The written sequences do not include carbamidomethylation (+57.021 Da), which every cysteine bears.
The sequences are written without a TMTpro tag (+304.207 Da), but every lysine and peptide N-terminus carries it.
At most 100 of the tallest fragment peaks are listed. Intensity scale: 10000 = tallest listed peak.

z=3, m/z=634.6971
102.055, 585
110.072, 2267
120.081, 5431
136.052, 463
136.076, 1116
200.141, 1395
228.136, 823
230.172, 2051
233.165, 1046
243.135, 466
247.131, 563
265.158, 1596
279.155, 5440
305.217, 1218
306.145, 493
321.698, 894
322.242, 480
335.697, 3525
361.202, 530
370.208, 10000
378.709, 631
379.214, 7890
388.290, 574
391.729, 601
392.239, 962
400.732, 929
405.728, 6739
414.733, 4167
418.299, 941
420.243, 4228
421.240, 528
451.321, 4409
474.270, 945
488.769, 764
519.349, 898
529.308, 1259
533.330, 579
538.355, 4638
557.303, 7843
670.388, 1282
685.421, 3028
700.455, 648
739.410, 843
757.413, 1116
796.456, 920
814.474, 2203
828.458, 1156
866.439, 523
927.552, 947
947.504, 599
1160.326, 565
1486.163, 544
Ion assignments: y1 +K at 451.321; y2 +S at 538.355; y3 +F at 685.421; y4 +E at 814.474; y5 +L at 927.552; b1 +D at 420.243; b2 +H at 557.303; b2^2 at 279.155; b3 +L at 670.388; b3^2 at 335.697; b4 +S at 757.413; b4^2 at 379.214; b5 +A at 828.458; b5^2 at 414.733; y4-H2O at 796.456; b4-H2O at 739.410; b4-H2O^2 at 370.208; b5-H2O^2 at 405.728; a2 at 529.308; int. LE at 243.135; int. SAF at 306.145; imm(E) at 102.055; imm(H) at 110.072; imm(F) at 120.081; whole tag at 305.217
Suggested sequence: DHLSAFLEFSK (99%)
PTMs: only the fixed ones | Elemental formula: C76[13C]14H138N16[15N]4O24 | Precursor error: +7.9 ppm | Share of listed intensity explained: 79% | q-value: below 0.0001 | Source protein: Nesprin-1 (Syne1, Q6ZWR6) | Protein's organism: Mus musculus | Neutral mass: 1901.069 Da

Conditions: The sample analysed here came from Mus musculus. Sample details: material: medial prefrontal cortex. Digestion of the proteins employed trypsin. Mass spectrometer: Orbitrap Fusion Lumos.